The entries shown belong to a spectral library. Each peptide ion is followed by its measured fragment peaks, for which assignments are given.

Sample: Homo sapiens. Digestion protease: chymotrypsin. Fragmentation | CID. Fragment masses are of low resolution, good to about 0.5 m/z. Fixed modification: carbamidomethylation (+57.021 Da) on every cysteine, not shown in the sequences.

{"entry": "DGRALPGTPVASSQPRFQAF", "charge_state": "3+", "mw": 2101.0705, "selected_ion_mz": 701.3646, "data": [
  {"mz": 237.2, "intensity": 8, "assignment": "y2"},
  {"mz": 279.2, "intensity": 6},
  {"mz": 468.2, "intensity": 6},
  {"mz": 513.3, "intensity": 6, "assignment": "b5"},
  {"mz": 518.5, "intensity": 6, "assignment": "b11²⁺"},
  {"mz": 569.4, "intensity": 9},
  {"mz": 570.4, "intensity": 7},
  {"mz": 571.5, "intensity": 6},
  {"mz": 573.7, "intensity": 6},
  {"mz": 574.4, "intensity": 15},
  {"mz": 583.2, "intensity": 37},
  {"mz": 583.9, "intensity": 7},
  {"mz": 596.5, "intensity": 9, "assignment": "b13-H2O²⁺"},
  {"mz": 601.5, "intensity": 7},
  {"mz": 604.7, "intensity": 10},
  {"mz": 605.4, "intensity": 6, "assignment": "b13²⁺"},
  {"mz": 609.6, "intensity": 44},
  {"mz": 610.4, "intensity": 17},
  {"mz": 615.4, "intensity": 8},
  {"mz": 616.4, "intensity": 9},
  {"mz": 618.7, "intensity": 100},
  {"mz": 619.4, "intensity": 24, "assignment": "y11²⁺"},
  {"mz": 620.3, "intensity": 6},
  {"mz": 636.0, "intensity": 7},
  {"mz": 636.8, "intensity": 8},
  {"mz": 640.7, "intensity": 6},
  {"mz": 646.5, "intensity": 15, "assignment": "b19³⁺"},
  {"mz": 647.1, "intensity": 9},
  {"mz": 651.8, "intensity": 10},
  {"mz": 655.8, "intensity": 6},
  {"mz": 657.4, "intensity": 8},
  {"mz": 658.4, "intensity": 9},
  {"mz": 659.4, "intensity": 6},
  {"mz": 660.6, "intensity": 17, "assignment": "b14-H2O²⁺"},
  {"mz": 669.3, "intensity": 25, "assignment": "b14²⁺"},
  {"mz": 670.0, "intensity": 23},
  {"mz": 678.4, "intensity": 7},
  {"mz": 679.5, "intensity": 8},
  {"mz": 683.5, "intensity": 22},
  {"mz": 689.6, "intensity": 11},
  {"mz": 690.4, "intensity": 7},
  {"mz": 692.5, "intensity": 51},
  {"mz": 765.4, "intensity": 29, "assignment": "y6"},
  {"mz": 766.4, "intensity": 13, "assignment": "y6 isotope"},
  {"mz": 872.4, "intensity": 8},
  {"mz": 873.5, "intensity": 6},
  {"mz": 921.2, "intensity": 6},
  {"mz": 933.6, "intensity": 22, "assignment": "b18²⁺"},
  {"mz": 934.5, "intensity": 19},
  {"mz": 935.5, "intensity": 20},
  {"mz": 936.5, "intensity": 6},
  {"mz": 969.2, "intensity": 15, "assignment": "b19²⁺"},
  {"mz": 973.5, "intensity": 7},
  {"mz": 974.5, "intensity": 10},
  {"mz": 986.6, "intensity": 7},
  {"mz": 994.3, "intensity": 11, "assignment": "y19²⁺"},
  {"mz": 1035.5, "intensity": 7, "assignment": "b11"},
  {"mz": 1036.5, "intensity": 13},
  {"mz": 1047.5, "intensity": 7},
  {"mz": 1124.6, "intensity": 12},
  {"mz": 1164.6, "intensity": 12},
  {"mz": 1165.6, "intensity": 29},
  {"mz": 1166.6, "intensity": 8},
  {"mz": 1236.6, "intensity": 9}
]}
Conf.: 0.98